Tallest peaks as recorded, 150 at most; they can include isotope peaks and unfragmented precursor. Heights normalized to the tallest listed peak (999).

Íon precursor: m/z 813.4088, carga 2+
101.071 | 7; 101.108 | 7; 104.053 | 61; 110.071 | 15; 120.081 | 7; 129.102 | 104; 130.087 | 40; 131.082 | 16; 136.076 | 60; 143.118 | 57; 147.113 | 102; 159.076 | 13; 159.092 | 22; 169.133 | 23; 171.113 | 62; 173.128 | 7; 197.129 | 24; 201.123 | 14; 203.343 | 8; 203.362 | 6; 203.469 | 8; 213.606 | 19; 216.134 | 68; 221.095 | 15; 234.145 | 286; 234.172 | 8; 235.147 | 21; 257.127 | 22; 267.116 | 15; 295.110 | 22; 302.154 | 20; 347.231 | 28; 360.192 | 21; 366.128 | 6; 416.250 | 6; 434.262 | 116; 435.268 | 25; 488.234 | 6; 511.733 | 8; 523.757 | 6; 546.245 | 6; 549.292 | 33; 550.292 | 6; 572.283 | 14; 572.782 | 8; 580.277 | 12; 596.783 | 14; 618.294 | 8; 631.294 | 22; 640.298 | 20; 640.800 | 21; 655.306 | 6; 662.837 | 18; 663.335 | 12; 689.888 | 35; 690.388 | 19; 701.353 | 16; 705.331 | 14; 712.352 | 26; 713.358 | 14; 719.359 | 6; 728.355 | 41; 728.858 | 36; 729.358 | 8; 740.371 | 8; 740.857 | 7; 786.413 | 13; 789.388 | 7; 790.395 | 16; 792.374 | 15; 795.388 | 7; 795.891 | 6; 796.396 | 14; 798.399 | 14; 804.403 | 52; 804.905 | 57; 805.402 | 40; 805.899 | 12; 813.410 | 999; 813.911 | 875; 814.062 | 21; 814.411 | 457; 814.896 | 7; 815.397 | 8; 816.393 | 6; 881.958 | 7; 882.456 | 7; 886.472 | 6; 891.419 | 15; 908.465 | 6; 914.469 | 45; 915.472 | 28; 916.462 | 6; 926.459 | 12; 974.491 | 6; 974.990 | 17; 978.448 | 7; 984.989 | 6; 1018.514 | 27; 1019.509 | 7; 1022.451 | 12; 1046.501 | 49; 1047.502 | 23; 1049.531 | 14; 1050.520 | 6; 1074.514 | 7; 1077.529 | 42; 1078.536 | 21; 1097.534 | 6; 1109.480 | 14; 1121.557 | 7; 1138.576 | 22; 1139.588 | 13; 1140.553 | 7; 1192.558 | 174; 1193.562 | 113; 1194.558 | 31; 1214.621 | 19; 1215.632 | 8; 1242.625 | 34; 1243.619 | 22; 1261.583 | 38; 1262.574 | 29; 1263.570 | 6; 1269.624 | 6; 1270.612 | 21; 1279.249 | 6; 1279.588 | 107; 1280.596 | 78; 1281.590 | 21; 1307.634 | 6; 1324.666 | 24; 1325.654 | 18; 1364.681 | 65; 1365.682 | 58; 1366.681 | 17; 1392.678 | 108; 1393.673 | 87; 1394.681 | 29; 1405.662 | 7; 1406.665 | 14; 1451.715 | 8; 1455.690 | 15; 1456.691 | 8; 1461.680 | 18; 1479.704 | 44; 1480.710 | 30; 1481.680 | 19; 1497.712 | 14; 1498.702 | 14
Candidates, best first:
- AVMWGRNVYDSISK (confident, 99%)
Modified residues: none; Elemental formula: C72H112N20O21S; Calculated monoisotopic mass: 1624.8032 Da; Precursor mass error: -0.1 ppm; Share of listed intensity explained: 83%; Cleavages seen: 11 of 13; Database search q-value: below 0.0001; Observed mass: 1624.803 Da; Order taken from the database: A1-V2, G5-R6
Peak annotations:
m/z 147.113: y1
m/z 234.145: y2
m/z 347.231: y3
m/z 434.262: y4
m/z 549.292: y5
m/z 712.352: y6
m/z 1138.576: y10
m/z 1324.666: y11
m/z 662.837: y11 2+
m/z 728.355: y12 2+
m/z 171.113: b2
m/z 302.154: b3
m/z 488.234: b4
m/z 701.353: b6
m/z 815.397: b7
m/z 914.469: b8
m/z 1077.529: b9
m/z 1192.558: b10
m/z 596.783: b10 2+
m/z 1279.588: b11
m/z 640.298: b11 2+
m/z 1392.678: b12
m/z 1479.704: b13
m/z 129.102: y1-H2O
m/z 130.087: y1-NH3
m/z 216.134: y2-H2O
m/z 416.250: y4-H2O
m/z 1121.557: y10-NH3
m/z 1307.634: y11-NH3
m/z 719.359: y12-H2O 2+
m/z 1261.583: b11-H2O
m/z 631.294: b11-H2O 2+
m/z 143.118: a2
m/z 886.472: a8
m/z 1049.531: a9
m/z 1364.681: a12
m/z 1451.715: a13
m/z 804.403: precursor-H2O 2+
m/z 813.410: precursor 2+
m/z 173.128: internal SI-CO
m/z 201.123: internal SI
m/z 366.128: internal YDS
m/z 101.108: imm. K
m/z 104.053: imm. M
m/z 136.076: imm. Y
m/z 159.092: imm. W
m/z 235.147: y2 isotope
m/z 435.268: y4 isotope
m/z 550.292: y5 isotope
m/z 640.800: b11 2+ isotope
m/z 663.335: y11 2+ isotope
m/z 713.358: y6 isotope
m/z 728.858: y12 2+ isotope
m/z 729.358: y12 2+ 2nd isotope
m/z 804.905: precursor-H2O 2+ isotope
m/z 805.402: precursor-H2O 2+ 2nd isotope
m/z 805.899: precursor-H2O 2+ 3rd isotope
m/z 813.911: precursor 2+ isotope
m/z 814.411: precursor 2+ 2nd isotope
m/z 816.393: b7 isotope
m/z 915.472: b8 isotope
m/z 1078.536: b9 isotope
m/z 1139.588: y10 isotope
m/z 1193.562: b10 isotope
m/z 1194.558: b10 2nd isotope
m/z 1280.596: b11 isotope
m/z 1281.590: b11 2nd isotope
m/z 1365.682: a12 isotope
m/z 1366.681: a12 2nd isotope
m/z 1393.673: b12 isotope
m/z 1394.681: b12 2nd isotope
m/z 1480.710: b13 isotope

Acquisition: Origin (species): Mus musculus. Sample conditions: strain: C57BL/10J; extract: SDS lysate, MED FASP LysC and trypsin digest. The peptides result from digestion with trypsin. The peptide ions were fragmented by HCD; the mass spectrometer was Q Exactive HF.